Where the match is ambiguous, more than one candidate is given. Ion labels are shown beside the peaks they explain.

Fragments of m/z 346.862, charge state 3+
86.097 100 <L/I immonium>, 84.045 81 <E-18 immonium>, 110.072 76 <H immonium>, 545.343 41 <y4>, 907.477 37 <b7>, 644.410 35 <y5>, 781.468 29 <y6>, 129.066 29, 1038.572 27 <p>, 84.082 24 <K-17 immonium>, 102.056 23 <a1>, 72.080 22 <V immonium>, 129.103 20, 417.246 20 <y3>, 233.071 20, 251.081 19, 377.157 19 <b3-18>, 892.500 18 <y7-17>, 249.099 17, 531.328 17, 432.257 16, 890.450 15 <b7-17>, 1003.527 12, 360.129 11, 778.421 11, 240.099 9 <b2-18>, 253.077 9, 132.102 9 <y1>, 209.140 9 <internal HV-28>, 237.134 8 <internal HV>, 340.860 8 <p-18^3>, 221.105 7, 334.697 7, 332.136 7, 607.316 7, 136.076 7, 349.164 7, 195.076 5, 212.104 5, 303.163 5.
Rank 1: EQHVKREL (99%)
Molecular formula: C44H75N15O14; Calculated mass: 1037.5618 Da; Matched intensity: 72%; Cleavages seen: 5 of 7; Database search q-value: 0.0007; Source protein: Golgin subfamily A member 2 (GOLGA2, Q08379); Precursor neutral mass: 1037.564 Da; Order not shown by the fragments: E1-Q2, R6-E7

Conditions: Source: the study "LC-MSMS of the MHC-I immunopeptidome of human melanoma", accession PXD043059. The sample material stems from Homo sapiens. Experimental condition: extract: MHC class I immunoprecipitated peptides. Enzyme: none (no digestion step). Mass spectrometer used: orbitrap.